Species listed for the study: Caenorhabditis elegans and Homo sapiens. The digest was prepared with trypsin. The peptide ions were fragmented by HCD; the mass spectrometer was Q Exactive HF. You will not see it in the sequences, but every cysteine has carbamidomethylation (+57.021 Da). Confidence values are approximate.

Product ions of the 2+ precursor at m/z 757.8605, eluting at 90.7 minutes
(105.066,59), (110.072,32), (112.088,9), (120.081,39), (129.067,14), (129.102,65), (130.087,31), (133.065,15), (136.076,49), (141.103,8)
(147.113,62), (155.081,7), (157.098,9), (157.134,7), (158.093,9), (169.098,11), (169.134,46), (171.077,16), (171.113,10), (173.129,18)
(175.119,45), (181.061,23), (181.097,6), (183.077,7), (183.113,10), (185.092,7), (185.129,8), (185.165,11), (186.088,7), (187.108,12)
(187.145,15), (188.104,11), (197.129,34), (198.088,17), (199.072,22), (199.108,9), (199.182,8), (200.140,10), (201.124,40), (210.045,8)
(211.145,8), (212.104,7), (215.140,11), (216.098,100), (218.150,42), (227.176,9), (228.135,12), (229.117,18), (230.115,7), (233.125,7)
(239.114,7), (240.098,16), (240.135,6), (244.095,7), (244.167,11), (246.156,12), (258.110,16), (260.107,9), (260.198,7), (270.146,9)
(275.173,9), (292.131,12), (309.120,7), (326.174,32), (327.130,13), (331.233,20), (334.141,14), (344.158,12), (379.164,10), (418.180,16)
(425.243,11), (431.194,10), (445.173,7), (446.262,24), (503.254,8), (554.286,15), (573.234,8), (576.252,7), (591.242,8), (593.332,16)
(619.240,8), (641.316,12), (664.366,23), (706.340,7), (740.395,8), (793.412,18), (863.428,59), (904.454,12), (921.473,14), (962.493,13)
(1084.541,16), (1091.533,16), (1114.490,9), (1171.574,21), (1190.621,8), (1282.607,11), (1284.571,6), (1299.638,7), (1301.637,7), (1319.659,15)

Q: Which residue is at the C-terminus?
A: The residue is lysine (K).

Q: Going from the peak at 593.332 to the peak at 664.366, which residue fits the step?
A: Difference 71.034, in line with alanine (A) (residue mass 71.037).

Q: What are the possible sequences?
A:
1. SQQSYQEAFDIAK: 0.99

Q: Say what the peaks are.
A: imm(F) = 120.081; y1-H2O = 129.102; y1-NH3 = 130.087; imm(Y) = 136.076; y1 = 147.113; a2 = 188.104; b2-H2O = 198.088; b2-NH3 = 199.072; y2-H2O = 200.140; y2-NH3 = 201.124; b2 = 216.098; y2 = 218.150; b3-NH3 = 327.130; y3 = 331.233; internal-AFD = 334.141; b3 = 344.158; internal-QSY = 379.164; b4 = 431.194; y4 = 446.262; b5-H2O = 576.252; y5 = 593.332; y11-H2O²⁺ = 641.316; y6 = 664.366; y7 = 793.412; y8-NH3 = 904.454; y8 = 921.473; y9 = 1084.541; y10 = 1171.574; y11-NH3 = 1282.607; y11 = 1299.638

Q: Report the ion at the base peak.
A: Identity of m/z 216.098: b2 - the first 2 residues (SQ), charge 1+.

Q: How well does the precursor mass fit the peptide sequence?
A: The mass error is +1.0 ppm, as the calculated m/z is 757.8597.

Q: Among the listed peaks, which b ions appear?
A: b2, b3 and b4.